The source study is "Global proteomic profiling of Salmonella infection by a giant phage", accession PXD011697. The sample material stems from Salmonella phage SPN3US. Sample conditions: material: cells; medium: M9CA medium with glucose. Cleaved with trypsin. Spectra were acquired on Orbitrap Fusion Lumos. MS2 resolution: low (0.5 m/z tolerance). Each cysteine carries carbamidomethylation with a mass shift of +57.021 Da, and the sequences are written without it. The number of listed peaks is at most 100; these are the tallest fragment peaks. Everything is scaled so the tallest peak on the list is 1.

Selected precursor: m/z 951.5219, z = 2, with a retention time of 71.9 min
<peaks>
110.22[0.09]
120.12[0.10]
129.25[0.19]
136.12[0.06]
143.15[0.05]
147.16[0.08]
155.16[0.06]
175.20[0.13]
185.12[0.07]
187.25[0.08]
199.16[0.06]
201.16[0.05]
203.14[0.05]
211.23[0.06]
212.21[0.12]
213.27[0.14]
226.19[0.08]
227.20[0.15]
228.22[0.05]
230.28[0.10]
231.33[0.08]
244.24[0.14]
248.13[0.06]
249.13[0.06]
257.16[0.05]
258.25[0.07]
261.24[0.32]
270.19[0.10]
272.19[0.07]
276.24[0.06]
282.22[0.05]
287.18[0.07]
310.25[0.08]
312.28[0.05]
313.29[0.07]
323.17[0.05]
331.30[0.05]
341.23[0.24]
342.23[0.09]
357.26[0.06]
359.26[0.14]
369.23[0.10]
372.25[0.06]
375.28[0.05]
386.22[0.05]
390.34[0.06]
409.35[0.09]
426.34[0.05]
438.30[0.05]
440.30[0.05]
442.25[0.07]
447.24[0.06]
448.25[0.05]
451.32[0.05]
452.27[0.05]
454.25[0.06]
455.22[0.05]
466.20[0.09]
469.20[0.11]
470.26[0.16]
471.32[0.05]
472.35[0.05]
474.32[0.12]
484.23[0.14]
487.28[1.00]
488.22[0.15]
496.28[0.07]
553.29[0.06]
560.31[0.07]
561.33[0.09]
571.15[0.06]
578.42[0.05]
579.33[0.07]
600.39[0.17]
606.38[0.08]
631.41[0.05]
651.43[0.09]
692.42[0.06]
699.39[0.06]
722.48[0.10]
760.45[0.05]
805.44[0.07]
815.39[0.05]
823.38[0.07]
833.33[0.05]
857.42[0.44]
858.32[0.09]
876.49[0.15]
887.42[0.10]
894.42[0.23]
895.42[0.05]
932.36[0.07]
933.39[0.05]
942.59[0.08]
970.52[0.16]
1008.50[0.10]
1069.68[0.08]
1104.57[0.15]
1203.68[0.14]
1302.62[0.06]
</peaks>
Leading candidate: (+26)-KGFEYATAPLVVIPENK, probability 60%
Assignments: y4 at 487.28, y2 at 261.24, b3-H2O at 341.23, b8 at 894.42, y5 at 600.39, b4-H2O or y4-NH3 at 470.26, b8-H2O at 876.49, b10 at 1104.57, b11 at 1203.68, y2-NH3 at 244.24, b3 at 359.26, b2 at 212.21, y4-H2O at 469.20, b6 at 722.48, y9 at 1008.50, imm(F) at 120.12, b5 at 651.43, prec-H2O^2 at 942.59, y1 at 147.16, b7 at 823.38, b7-H2O at 805.44, y3-H2O at 372.25, y3 at 390.34, imm(Y) at 136.12, b1 at 155.16, a3 at 331.30, b8 13C at 895.42